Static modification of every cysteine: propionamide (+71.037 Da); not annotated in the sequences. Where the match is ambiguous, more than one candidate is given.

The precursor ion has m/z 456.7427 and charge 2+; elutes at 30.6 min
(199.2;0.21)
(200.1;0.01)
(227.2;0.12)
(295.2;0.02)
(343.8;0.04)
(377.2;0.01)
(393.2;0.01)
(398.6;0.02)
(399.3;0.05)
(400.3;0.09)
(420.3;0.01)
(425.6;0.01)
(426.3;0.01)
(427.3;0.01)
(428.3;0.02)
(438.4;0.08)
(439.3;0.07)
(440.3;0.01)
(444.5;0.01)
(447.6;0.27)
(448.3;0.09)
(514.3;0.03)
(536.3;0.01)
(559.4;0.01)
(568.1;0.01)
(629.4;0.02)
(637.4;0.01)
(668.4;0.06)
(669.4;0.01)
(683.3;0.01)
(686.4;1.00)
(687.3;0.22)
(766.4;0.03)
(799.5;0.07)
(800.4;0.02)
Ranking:
1. IIGDHTEK (almost certain, 99%)
Elemental formula: C39H65N11O14
Precursor mass error: -0.4 ppm
Backbone bonds with an ion: 5 of 7
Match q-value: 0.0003
Organism: Clostridioides difficile
Order not shown by the fragments: G3-D4, H5-T6
Explained peaks: a2 at 199.2, b2 at 227.2, y6²⁺ at 343.8, b4 at 399.3, y7²⁺ at 400.3, precursor-H2O²⁺ at 447.6, y4 at 514.3, b6 at 637.4, y6-H2O at 668.4, y6 at 686.4, y6 M+1 at 687.3, b7 at 766.4, y7 at 799.5, y7 M+1 at 800.4

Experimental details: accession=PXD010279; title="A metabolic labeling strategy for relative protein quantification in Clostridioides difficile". organism=Clostridioides difficile 630. Sample details: strain: 630Δerm; material: cells; extract: cytosolic protein fraction; medium: brain heart infusion (BHI) complex medium; time: late exponential phase; internal standard: 15N-labelled cells grown on 15N-CDCM. Protease used: trypsin. Acquired on LTQ Orbitrap Velos with CID. Fragment masses are of low resolution, good to about 0.5 m/z.